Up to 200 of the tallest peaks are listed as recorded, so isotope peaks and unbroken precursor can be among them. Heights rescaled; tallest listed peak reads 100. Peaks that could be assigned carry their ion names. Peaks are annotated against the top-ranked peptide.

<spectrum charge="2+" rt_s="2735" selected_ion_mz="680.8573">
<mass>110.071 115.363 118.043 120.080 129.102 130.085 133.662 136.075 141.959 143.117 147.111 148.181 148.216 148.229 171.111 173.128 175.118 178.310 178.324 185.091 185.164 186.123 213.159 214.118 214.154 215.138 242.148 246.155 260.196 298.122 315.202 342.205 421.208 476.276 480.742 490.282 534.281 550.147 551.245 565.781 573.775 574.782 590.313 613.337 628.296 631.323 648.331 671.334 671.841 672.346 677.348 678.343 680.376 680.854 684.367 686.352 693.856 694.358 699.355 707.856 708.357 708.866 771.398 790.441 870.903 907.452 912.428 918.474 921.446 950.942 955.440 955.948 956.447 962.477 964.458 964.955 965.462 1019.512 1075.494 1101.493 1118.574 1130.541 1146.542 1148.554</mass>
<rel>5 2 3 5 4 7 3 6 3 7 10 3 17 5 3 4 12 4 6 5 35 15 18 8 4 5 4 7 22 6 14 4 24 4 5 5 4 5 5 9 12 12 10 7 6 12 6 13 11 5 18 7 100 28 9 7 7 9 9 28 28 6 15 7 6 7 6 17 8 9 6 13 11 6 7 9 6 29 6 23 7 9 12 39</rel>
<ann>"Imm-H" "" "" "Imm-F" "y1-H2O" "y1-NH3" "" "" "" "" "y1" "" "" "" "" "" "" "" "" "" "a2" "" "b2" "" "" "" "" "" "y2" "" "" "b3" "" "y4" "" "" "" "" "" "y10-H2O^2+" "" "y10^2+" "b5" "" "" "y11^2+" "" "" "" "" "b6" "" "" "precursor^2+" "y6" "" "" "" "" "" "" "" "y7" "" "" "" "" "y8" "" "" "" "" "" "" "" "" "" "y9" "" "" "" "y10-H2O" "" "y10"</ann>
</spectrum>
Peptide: VLETFSAHTDLK - 99%
Mods: none; Monoisotopic mass: 1359.7034 Da; Mass error: -2.5 ppm; Share of listed intensity explained: 35%; Bonds covered: 9 of 11; From protein: 3-isopropylmalate dehydrogenase (FGENESH: predicted gene_5.120, A0A0K3CAD4); Residues: 24-35; Protein's organism: Rhodotorula toruloides; Precursor neutral mass: 1359.700 Da; Residues whose order the peaks leave open: A7-H8, T9-D10

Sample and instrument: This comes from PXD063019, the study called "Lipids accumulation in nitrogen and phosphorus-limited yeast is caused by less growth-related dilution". The study covers Yarrowia lipolytica and Rhodotorula toruloides. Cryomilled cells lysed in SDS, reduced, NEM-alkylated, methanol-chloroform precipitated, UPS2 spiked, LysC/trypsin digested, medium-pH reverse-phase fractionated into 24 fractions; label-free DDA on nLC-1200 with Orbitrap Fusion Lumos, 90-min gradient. Sample conditions: strain: IFO0880; material: cells; method: label-free data-dependent acquisition, Orbitrap Fusion Lumos. Proteolytic enzyme: trypsin. For these spectra the fragmentation method was HCD.